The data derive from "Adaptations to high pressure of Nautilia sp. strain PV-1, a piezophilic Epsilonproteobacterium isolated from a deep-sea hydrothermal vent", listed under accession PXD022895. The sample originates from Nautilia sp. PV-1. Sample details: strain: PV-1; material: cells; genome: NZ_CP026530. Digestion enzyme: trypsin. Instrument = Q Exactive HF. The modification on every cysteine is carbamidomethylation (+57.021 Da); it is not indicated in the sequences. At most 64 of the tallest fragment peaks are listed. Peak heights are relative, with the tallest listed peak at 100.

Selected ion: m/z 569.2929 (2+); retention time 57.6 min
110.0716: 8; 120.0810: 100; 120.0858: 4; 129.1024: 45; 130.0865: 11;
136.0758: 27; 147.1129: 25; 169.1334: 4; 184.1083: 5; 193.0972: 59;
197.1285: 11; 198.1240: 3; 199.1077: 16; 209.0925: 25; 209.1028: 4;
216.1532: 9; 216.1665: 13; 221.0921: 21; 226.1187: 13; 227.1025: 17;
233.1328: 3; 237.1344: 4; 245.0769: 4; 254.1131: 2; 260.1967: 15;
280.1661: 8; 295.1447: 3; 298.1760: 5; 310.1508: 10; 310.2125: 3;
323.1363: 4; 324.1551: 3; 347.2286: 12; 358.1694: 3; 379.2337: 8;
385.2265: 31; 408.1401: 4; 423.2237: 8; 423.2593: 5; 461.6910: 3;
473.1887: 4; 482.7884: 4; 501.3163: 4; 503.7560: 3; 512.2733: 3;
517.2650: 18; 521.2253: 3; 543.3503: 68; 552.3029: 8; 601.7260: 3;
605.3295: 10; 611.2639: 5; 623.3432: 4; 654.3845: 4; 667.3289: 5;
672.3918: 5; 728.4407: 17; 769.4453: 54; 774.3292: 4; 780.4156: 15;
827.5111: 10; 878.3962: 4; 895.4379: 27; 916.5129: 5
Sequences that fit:
* NKDIDEYLK (confidence 99%)
Modifications: none
Mass error: -0.1 ppm
Backbone bonds with an ion: 8 of 8
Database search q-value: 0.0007
Source protein: glutamate synthase (NADPH) (NAMH_1569, B9L6G9)
Residues the ladder does not order: none
Interpreted peaks: y1-H2O+ (129.1024), y7+ (895.4379), imm Y (136.0758), y1+ (147.1129), y2+ (260.1967), y6+ (780.4156), b2-NH3+ (226.1187), y1-NH3+ (130.0865), y4+ (552.3029), y3+ (423.2593), y5+ (667.3289), b7+ (878.3962), y8++ (512.2733), b3+ (358.1694), y8-NH3++ (503.7560)